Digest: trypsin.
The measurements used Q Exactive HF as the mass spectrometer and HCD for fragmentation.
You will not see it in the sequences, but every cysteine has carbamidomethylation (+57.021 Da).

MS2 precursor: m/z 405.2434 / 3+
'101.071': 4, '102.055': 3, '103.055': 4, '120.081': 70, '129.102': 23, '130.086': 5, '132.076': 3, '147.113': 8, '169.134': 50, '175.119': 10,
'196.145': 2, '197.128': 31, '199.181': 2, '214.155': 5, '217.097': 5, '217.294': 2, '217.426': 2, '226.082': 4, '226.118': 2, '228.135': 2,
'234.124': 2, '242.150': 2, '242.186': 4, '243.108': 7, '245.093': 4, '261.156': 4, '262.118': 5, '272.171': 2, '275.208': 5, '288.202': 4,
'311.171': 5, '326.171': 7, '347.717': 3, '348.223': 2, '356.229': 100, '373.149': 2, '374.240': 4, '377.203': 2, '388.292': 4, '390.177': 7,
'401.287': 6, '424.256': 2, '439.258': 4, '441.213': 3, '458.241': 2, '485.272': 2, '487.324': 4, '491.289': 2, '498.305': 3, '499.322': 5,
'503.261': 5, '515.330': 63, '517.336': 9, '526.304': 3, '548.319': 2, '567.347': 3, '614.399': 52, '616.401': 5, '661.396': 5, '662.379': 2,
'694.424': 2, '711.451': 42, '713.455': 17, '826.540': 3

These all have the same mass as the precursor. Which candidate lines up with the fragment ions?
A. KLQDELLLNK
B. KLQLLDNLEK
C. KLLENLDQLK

A; KLQDELLLNK.

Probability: 0.99
Labelled peaks: 101.071 -> imm. Q | 102.055 -> imm. E | 129.102 -> y1-H2O | 130.086 -> y1-NH3 | 147.113 -> y1 | 242.186 -> b2 | 261.156 -> y2 | 356.229 -> y3-H2O | 374.240 -> y3 | 485.272 -> b4 | 487.324 -> y4
Another precursor seems to contribute: FNQLPVELKK [z=3] - 262.118 -> b2 | 275.208 -> y2 | 388.292 -> y3 | 390.177 -> b3 | 503.261 -> b4 | 517.336 -> y4 | 616.401 -> y5 | 713.455 -> y6 | 826.540 -> y7